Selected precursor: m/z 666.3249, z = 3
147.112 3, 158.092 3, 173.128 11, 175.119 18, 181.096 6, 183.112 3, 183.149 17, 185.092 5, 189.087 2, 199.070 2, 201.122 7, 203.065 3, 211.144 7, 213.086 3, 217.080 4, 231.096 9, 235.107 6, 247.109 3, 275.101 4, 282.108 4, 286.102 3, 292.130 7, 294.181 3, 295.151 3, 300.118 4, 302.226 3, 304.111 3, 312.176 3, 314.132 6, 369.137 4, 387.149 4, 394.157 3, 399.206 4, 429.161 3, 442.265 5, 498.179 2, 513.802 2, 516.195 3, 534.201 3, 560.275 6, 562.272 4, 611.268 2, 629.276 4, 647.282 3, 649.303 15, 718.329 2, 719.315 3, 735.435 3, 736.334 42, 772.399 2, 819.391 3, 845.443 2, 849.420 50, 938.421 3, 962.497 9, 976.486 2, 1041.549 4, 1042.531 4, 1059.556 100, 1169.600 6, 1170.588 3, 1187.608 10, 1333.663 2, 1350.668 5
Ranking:
* LSDTTEYQPILSSYSHR (prob. 99%)
Modifications: none
Explained intensity: 80%
Backbone bonds with an ion: 12 of 16
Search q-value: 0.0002
From protein: Regulation of nuclear pre-mRNA domain-containing protein 2 (RPRD2, Q5VT52)
Neutral mass: 1995.953 Da
Identified fragments: y1+ 175.119 | y2+ 312.176 | y3+ 399.206 | y4+ 562.272 | y5+ 649.303 | y6+ 736.334 | y7+ 849.420 | y8+ 962.497 | y9+ 1059.556 | y10+ 1187.608 | y11+ 1350.668 | b2+ 201.122 | b6+ 647.282 | b8+ 938.421 | y1-NH3+ 158.092 | y2-NH3+ 295.151 | y6-H2O+ 718.329 | y6-NH3+ 719.315 | y9-H2O+ 1041.549 | y9-NH3+ 1042.531 | y10-H2O+ 1169.600 | y10-NH3+ 1170.588 | y11-NH3+ 1333.663 | b2-H2O+ 183.112 | b6-H2O+ 629.276 | a2+ 173.128 | PI-CO internal 183.149 | DT-CO internal 189.087 | DT-H2O internal 199.070 | SD internal 203.065 | PI internal 211.144 | TE-H2O internal 213.086 | DT internal 217.080 | TE internal 231.096 | SDT-H2O internal 286.102 | YQ internal 292.130 | SDT internal 304.111 | TEY internal 394.157

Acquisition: Sample source (organism): Homo sapiens. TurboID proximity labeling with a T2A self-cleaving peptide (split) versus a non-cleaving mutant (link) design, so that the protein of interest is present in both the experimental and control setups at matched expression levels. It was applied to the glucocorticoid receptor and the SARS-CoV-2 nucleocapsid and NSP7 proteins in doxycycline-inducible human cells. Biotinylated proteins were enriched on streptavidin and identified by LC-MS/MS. Recorded for this sample: material: cells; extract: streptavidin pull-down of biotinylated proteins. The protease used was trypsin. Run on Q Exactive HF. Charge deconvolution was applied to those fragments whose charge was readable.